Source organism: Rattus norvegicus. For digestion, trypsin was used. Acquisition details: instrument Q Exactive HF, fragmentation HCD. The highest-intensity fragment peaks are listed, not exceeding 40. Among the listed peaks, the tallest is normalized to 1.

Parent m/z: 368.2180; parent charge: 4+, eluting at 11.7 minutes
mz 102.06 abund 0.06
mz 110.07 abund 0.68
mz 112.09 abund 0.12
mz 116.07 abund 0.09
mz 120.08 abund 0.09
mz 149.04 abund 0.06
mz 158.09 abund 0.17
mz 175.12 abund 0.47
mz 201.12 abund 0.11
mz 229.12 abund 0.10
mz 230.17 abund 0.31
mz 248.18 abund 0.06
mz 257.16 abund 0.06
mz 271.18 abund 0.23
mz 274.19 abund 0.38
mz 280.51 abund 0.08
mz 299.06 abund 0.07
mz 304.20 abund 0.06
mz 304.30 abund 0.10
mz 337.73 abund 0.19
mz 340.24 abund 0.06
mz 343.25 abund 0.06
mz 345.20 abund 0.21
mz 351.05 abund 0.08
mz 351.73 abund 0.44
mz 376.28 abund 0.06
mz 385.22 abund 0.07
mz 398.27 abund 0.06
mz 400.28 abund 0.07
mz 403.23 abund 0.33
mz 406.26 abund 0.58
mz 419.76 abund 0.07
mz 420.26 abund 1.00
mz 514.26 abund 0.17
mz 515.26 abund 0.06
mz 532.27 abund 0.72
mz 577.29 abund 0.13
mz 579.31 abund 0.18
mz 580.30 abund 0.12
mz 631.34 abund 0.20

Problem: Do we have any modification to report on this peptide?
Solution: Yes. What should be reported: a TMT 6/10/11-plex tag on the N-terminus and a TMT 6/10/11-plex tag on K2.

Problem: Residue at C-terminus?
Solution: Arginine, written R.

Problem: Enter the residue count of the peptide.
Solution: Length: 8 residues.

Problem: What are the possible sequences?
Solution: [TMT6plex]-DK[TMT6plex]HVEEVR (confidence 0.99)

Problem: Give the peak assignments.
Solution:
- Imm-E, 102.06
- Imm-H, 110.07
- Imm-R-NH3, 112.09
- y1-NH3, 158.09
- y1, 175.12
- internal VE-CO, 201.12
- internal VE, 229.12
- tag ion, 230.17
- y2-NH3, 257.16
- y2, 274.19
- b3(3+), 280.51
- b1, 345.20
- b2(2+), 351.73
- y3-H2O, 385.22
- y3, 403.23
- b3(2+), 420.26
- y4-H2O, 514.26
- y4, 532.27
- y5, 631.34

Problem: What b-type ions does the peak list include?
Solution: b1, b2 and b3.